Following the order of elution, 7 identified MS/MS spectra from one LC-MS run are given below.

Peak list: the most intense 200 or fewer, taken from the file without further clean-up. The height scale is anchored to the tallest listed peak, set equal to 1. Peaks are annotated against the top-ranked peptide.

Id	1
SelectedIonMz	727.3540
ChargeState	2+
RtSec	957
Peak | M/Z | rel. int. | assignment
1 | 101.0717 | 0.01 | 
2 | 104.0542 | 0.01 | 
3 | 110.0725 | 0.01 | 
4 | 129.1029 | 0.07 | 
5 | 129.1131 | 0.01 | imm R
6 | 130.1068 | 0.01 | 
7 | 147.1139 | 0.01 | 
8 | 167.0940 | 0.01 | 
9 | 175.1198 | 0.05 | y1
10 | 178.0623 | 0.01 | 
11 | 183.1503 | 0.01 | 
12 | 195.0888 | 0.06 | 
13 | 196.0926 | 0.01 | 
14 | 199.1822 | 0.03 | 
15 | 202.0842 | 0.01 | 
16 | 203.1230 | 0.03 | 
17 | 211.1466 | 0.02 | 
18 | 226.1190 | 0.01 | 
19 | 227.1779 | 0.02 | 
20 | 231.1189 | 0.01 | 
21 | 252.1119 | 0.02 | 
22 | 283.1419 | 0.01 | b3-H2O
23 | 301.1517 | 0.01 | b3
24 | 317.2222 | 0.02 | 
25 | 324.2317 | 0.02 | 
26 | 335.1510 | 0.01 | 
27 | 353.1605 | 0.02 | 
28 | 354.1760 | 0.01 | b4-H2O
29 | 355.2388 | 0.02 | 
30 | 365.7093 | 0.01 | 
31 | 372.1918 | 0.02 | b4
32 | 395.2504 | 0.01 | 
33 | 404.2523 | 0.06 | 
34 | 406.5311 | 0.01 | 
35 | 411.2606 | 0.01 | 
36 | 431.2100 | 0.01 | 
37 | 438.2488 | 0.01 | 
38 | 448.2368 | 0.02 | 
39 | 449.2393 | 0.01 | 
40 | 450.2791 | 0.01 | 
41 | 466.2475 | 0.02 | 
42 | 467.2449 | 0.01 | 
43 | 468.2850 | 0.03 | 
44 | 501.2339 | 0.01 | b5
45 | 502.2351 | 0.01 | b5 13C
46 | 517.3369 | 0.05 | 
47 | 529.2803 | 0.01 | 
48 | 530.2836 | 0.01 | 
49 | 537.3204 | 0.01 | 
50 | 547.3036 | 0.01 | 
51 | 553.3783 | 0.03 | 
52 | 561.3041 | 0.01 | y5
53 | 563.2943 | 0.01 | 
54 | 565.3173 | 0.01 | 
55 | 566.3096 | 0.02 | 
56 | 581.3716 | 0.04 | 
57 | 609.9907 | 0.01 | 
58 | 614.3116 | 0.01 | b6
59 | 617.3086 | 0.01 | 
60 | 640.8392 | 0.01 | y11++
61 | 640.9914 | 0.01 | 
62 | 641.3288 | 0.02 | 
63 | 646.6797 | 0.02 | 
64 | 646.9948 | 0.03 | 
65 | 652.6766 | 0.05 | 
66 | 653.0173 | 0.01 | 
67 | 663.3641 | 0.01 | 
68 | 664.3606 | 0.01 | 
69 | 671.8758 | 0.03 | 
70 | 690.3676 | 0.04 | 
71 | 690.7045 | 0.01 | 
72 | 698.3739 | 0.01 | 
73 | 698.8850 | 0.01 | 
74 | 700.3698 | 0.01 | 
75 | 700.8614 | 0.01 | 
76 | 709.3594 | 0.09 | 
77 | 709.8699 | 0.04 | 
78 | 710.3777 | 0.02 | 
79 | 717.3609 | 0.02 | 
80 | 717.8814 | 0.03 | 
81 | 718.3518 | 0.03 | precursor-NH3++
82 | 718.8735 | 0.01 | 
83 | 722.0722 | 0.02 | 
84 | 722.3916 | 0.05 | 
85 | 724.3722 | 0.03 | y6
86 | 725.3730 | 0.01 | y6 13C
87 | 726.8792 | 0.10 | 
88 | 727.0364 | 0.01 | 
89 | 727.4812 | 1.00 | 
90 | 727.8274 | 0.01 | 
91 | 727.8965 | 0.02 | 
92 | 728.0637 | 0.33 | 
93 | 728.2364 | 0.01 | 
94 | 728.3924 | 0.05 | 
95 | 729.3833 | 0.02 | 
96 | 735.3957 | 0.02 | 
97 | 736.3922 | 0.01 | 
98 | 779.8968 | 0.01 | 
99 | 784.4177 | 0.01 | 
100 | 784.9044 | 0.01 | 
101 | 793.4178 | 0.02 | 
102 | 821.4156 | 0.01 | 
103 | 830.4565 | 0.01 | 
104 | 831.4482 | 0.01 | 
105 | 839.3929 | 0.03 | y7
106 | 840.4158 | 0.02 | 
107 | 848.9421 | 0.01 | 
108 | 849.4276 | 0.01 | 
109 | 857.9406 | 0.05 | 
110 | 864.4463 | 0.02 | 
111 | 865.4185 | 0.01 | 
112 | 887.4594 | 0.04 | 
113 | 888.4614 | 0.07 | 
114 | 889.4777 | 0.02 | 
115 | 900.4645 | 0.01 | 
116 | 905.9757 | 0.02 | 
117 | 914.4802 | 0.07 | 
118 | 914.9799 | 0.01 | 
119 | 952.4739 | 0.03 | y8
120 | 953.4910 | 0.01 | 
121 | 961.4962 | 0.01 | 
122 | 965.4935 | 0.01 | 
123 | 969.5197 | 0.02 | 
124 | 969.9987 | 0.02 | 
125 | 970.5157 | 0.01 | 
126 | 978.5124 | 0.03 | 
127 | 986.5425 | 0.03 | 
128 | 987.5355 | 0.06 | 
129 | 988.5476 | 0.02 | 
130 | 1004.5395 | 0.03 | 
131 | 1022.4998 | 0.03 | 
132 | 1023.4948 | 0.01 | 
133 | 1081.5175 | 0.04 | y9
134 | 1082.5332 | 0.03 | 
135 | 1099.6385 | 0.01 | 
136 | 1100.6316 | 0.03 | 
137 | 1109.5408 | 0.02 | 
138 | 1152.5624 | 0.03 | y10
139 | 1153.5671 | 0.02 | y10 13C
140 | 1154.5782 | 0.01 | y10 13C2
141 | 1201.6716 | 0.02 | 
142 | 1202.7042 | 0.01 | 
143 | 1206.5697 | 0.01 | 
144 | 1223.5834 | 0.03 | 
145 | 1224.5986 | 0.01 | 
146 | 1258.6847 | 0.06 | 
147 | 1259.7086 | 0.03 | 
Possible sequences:
  GDKAELDYAEVSR picked at isotope +1	90%

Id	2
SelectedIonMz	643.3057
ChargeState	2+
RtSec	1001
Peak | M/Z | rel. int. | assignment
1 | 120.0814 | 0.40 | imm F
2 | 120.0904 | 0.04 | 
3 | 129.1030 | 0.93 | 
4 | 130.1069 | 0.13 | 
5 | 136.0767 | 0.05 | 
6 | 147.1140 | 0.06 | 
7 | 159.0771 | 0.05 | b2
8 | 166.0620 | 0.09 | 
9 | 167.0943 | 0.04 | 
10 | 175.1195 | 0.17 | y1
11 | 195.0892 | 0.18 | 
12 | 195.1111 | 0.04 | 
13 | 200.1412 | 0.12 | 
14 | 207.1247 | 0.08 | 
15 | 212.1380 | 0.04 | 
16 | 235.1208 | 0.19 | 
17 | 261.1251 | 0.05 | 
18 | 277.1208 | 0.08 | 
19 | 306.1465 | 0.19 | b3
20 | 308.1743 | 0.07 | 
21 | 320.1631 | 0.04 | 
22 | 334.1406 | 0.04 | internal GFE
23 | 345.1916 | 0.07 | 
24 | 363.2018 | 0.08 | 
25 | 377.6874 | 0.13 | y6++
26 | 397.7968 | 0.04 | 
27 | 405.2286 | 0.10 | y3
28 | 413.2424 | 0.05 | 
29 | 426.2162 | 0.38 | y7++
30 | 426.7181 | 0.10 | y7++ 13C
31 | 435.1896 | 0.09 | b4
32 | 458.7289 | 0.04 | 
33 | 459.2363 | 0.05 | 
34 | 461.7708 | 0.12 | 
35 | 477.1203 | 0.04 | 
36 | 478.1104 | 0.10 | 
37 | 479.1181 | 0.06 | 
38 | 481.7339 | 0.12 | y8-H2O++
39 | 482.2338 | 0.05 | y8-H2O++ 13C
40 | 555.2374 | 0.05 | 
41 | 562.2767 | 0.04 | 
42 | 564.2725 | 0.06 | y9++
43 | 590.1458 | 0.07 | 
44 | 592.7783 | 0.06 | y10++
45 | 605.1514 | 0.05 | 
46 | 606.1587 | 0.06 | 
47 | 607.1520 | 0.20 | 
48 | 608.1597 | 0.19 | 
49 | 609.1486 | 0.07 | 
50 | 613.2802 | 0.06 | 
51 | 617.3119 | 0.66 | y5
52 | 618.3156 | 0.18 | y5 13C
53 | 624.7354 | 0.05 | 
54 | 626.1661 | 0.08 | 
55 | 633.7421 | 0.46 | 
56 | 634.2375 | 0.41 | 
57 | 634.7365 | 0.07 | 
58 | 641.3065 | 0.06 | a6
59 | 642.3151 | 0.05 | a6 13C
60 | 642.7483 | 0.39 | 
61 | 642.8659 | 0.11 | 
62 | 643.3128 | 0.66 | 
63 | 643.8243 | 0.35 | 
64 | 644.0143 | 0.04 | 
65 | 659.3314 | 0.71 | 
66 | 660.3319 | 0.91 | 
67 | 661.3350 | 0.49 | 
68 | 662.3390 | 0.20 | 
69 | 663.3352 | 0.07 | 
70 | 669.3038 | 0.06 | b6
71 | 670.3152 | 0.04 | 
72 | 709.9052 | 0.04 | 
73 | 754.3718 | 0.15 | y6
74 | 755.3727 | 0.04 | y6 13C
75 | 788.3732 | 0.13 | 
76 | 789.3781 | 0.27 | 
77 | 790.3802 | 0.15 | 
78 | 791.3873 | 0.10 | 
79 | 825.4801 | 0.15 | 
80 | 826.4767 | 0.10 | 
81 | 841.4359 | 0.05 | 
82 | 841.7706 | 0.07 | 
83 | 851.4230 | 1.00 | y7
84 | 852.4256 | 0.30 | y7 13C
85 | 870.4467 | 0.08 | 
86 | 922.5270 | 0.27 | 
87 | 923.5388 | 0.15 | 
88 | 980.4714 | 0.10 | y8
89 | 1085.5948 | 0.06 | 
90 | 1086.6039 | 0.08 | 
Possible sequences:
  TGFEPHPDMVR	99%

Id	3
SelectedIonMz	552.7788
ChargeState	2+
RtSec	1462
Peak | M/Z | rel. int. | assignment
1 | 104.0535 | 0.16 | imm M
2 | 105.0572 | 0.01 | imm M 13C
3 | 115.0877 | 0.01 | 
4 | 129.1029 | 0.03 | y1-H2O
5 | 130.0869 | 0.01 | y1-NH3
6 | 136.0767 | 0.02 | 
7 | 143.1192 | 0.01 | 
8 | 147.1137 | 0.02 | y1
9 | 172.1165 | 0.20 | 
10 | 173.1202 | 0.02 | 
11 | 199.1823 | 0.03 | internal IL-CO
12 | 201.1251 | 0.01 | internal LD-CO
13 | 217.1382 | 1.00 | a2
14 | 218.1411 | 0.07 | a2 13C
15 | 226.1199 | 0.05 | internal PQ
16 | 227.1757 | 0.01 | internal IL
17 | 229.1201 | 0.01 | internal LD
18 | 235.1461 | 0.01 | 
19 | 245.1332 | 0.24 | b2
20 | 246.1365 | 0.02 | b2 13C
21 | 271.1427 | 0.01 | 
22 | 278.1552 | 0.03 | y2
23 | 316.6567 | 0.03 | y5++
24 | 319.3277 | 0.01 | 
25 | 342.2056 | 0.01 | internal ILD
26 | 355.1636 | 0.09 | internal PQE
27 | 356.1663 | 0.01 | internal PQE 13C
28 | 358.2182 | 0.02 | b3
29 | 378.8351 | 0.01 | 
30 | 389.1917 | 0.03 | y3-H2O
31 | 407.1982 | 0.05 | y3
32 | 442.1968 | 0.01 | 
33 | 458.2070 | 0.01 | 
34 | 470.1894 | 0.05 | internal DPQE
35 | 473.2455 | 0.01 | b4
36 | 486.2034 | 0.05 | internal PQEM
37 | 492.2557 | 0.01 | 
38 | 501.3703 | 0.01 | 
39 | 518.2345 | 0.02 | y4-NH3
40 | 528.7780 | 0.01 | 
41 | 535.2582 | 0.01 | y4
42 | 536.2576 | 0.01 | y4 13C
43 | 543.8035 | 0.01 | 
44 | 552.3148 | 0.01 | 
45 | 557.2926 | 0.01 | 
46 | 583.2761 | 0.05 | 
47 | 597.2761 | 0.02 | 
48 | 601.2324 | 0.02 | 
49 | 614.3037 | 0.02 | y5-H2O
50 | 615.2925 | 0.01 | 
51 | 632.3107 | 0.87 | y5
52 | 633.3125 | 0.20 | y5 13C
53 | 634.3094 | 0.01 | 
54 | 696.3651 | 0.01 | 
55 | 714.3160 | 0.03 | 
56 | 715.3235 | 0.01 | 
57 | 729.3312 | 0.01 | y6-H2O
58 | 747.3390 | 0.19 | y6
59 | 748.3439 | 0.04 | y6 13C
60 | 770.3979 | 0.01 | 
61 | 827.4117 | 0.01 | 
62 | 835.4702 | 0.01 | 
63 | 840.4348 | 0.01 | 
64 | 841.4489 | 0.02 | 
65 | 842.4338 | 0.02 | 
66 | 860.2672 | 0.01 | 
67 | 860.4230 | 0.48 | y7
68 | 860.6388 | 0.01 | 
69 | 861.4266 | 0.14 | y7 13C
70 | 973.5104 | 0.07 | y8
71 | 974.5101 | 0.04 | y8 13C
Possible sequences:
  MILDPQEMK	99%

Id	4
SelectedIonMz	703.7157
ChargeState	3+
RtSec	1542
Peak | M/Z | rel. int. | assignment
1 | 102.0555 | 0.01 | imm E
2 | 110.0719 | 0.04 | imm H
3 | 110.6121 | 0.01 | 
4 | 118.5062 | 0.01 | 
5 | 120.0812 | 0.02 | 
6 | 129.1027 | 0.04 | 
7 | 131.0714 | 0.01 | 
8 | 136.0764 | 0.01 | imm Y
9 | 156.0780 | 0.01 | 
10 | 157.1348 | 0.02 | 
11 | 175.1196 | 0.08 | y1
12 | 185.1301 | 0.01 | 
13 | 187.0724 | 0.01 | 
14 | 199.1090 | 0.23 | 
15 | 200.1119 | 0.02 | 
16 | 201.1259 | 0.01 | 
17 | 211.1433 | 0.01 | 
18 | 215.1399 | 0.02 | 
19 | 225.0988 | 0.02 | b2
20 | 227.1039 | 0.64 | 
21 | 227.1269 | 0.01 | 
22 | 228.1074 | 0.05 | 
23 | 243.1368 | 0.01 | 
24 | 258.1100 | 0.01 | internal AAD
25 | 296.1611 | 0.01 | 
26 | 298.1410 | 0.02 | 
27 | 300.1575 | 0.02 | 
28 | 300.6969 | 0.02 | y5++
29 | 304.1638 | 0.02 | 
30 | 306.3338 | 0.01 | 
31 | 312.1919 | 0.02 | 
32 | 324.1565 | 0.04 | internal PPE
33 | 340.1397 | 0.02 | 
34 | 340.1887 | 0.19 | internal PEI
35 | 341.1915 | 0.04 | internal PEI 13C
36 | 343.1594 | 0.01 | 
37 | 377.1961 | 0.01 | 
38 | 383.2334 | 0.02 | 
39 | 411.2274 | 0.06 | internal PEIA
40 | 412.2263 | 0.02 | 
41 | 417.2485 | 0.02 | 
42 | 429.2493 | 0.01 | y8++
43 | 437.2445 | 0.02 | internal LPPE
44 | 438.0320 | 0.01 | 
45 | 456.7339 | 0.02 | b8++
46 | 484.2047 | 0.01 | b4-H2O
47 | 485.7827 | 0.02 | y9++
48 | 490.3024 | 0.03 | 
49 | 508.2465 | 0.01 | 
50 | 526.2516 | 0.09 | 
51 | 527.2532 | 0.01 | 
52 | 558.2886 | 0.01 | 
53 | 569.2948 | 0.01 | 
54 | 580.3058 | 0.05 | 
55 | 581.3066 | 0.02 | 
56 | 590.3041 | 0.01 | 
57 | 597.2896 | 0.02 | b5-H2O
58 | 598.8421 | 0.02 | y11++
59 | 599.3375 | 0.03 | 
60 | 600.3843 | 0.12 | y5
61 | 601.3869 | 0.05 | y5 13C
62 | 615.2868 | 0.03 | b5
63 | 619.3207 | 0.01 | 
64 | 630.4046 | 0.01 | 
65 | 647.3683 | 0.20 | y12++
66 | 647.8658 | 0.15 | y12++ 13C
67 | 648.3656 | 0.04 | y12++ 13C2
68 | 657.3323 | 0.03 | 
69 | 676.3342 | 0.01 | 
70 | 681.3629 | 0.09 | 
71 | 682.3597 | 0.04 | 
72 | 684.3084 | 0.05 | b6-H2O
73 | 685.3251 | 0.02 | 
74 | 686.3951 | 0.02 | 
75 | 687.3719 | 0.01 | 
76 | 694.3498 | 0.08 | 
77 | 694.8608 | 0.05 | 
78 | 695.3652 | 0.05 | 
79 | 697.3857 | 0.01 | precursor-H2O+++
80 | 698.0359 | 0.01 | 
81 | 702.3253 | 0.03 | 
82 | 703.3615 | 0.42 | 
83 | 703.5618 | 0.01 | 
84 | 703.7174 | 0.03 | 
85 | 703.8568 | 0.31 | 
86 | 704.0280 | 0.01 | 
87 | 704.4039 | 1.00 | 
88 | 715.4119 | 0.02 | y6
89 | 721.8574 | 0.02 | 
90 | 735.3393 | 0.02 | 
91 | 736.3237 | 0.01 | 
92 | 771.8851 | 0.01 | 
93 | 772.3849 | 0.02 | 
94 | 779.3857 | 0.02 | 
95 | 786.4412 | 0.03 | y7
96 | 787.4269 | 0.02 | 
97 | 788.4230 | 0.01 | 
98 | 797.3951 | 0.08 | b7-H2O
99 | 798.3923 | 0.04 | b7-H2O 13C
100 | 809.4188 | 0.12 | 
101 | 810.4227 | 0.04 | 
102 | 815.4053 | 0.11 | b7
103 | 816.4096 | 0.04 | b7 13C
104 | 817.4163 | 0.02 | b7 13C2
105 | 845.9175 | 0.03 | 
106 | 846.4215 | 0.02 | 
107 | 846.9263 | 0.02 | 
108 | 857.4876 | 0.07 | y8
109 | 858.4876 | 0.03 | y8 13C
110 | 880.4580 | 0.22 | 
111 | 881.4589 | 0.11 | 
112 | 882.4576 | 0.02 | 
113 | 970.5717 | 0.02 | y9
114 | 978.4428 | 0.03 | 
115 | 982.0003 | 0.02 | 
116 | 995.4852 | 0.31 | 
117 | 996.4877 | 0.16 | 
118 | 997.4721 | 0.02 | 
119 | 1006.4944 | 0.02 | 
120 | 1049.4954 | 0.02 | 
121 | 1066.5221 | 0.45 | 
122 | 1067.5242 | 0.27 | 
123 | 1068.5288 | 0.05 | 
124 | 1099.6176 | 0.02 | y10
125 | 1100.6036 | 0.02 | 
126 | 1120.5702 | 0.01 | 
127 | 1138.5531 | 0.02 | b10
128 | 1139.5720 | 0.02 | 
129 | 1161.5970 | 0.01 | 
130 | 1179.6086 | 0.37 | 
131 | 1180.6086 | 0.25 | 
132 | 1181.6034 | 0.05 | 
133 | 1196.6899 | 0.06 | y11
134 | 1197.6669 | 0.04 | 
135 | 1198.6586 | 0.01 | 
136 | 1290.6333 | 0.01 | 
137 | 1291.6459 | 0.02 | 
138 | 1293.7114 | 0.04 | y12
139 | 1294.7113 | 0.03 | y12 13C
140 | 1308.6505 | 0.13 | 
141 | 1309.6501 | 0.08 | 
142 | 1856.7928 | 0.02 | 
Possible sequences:
  HSYNLSLPPEIAADPTKVR picked at isotope +1	99%

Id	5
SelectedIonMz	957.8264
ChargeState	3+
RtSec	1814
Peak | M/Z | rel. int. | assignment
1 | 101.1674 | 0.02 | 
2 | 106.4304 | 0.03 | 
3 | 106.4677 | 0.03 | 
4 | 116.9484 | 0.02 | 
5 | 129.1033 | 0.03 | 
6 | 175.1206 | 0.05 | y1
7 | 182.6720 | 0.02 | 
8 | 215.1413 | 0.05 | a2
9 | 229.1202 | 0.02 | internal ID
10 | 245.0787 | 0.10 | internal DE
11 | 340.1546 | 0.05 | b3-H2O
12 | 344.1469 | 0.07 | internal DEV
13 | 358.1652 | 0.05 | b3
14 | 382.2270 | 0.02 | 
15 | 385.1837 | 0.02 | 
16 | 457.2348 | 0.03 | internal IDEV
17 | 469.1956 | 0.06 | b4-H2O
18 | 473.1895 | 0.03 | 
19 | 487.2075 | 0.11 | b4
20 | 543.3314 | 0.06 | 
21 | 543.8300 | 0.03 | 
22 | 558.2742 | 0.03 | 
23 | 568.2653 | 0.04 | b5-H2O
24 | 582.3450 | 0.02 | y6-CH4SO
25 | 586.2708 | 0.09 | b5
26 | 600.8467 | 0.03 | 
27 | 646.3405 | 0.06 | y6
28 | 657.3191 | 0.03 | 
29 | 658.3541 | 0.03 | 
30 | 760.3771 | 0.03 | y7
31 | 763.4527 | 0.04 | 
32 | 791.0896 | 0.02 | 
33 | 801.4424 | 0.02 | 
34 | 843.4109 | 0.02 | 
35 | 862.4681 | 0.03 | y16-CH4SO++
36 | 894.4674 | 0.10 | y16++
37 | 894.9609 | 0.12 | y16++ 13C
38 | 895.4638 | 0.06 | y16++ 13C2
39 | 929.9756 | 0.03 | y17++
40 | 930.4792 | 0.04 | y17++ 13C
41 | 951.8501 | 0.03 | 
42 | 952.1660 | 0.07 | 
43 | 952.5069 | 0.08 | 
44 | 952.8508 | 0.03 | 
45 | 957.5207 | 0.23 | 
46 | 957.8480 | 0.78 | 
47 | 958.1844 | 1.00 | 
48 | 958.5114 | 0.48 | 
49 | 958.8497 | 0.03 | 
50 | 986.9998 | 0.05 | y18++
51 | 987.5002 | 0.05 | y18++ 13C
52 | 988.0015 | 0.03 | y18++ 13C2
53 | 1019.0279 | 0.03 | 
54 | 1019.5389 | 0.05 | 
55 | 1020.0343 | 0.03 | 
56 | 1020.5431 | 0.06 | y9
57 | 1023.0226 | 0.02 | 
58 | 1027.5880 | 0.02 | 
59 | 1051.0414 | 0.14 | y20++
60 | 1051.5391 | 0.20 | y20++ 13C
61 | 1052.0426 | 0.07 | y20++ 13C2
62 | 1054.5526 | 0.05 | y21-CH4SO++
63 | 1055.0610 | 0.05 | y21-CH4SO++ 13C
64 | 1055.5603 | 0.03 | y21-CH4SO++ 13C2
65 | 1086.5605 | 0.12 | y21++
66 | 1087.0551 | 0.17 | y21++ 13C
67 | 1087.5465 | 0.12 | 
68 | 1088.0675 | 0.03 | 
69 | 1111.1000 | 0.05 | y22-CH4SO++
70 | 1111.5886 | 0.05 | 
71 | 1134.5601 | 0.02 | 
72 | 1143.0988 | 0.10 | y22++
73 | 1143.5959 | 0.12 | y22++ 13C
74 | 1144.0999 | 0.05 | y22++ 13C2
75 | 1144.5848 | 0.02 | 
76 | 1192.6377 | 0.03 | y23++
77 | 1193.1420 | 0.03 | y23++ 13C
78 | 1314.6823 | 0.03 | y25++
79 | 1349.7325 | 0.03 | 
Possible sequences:
  EIDEVIAGANAPLDENKAFINPM(ox)VGAR picked at isotope +1	90%
  EIDEVIAGANAPLDENKAFINP(ox)MVGAR picked at isotope +1	5%

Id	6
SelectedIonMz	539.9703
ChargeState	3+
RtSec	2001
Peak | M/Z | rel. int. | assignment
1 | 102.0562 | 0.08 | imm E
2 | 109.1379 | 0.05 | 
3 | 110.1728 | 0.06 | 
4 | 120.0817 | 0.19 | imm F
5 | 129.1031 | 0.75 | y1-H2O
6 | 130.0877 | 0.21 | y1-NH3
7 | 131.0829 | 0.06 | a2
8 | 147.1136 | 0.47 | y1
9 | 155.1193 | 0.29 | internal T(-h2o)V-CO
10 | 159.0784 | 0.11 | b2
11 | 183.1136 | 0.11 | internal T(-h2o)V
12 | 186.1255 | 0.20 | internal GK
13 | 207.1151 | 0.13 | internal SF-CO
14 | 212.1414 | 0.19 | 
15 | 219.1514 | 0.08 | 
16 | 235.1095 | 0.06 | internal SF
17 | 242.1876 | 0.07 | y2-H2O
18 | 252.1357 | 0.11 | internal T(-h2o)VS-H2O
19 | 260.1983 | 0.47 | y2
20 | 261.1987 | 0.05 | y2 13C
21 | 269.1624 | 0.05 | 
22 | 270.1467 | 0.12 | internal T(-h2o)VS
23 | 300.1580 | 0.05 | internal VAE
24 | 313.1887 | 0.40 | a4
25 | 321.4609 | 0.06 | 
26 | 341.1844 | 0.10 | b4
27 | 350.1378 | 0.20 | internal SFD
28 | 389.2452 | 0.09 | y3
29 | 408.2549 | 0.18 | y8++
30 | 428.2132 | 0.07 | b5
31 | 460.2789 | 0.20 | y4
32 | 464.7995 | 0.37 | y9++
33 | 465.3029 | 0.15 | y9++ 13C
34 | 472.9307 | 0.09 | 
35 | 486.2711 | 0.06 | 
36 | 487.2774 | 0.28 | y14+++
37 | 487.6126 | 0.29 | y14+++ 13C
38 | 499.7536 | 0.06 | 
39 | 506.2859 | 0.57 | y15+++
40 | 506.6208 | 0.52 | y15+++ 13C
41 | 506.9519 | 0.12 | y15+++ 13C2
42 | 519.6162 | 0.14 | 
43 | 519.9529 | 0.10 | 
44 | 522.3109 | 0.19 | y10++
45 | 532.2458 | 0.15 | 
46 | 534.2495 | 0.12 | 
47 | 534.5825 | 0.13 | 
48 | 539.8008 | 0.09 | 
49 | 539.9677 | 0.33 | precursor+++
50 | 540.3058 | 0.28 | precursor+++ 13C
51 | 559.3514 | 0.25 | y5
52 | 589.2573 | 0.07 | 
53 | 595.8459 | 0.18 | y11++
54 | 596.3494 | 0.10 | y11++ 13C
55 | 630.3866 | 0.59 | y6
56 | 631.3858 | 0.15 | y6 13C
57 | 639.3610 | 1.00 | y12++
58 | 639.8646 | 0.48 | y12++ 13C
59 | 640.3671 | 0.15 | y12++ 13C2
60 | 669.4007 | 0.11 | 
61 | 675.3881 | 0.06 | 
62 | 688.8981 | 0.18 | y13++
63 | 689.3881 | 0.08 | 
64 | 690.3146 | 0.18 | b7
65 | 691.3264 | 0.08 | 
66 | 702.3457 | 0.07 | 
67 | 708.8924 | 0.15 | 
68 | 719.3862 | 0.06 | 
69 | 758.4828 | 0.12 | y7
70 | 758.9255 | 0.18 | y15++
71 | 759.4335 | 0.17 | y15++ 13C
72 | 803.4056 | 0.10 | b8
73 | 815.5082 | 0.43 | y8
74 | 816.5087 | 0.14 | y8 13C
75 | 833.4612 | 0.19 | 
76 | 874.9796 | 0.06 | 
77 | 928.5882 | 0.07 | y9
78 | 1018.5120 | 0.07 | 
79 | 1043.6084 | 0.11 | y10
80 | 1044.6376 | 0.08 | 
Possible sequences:
  TGT(-h2o)VSFDIGKAVAELK	85%

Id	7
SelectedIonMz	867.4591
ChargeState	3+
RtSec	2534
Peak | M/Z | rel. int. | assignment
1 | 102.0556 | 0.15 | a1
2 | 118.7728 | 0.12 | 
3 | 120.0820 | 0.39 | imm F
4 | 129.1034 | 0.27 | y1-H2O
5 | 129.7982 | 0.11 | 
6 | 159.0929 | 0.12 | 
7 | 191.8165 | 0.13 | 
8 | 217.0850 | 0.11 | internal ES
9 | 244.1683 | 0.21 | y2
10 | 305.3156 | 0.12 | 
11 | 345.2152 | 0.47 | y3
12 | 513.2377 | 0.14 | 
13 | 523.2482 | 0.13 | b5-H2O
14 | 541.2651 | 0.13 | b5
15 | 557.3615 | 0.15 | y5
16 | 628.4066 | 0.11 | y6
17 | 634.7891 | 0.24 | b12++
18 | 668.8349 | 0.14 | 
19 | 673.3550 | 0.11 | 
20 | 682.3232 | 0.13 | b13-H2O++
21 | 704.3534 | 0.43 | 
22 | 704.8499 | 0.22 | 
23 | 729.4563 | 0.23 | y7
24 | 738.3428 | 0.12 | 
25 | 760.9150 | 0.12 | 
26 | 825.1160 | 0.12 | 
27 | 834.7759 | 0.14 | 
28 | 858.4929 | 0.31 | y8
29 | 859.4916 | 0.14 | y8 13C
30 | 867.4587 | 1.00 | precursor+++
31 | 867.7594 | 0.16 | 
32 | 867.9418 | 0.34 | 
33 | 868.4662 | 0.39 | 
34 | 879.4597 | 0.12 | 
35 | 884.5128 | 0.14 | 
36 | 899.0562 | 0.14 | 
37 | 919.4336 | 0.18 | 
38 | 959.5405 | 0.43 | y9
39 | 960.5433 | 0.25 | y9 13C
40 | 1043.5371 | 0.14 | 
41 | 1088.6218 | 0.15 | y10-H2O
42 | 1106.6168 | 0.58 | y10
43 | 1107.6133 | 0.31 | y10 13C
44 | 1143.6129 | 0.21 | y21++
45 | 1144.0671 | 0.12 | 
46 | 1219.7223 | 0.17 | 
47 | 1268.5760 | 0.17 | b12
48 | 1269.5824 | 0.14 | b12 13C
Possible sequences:
  EGKPEPGDLESELLFTETALVTPK	90%

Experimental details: Sample details: material: cells; genotype: wild type; treatment: electron donor: ethanol; dose: 20 mM; medium: sulfate basal medium with cobalt and vitamin B12; time: mid-exponential phase. Digestion of the proteins employed trypsin. Measured on Orbitrap Exploris 480 (HCD).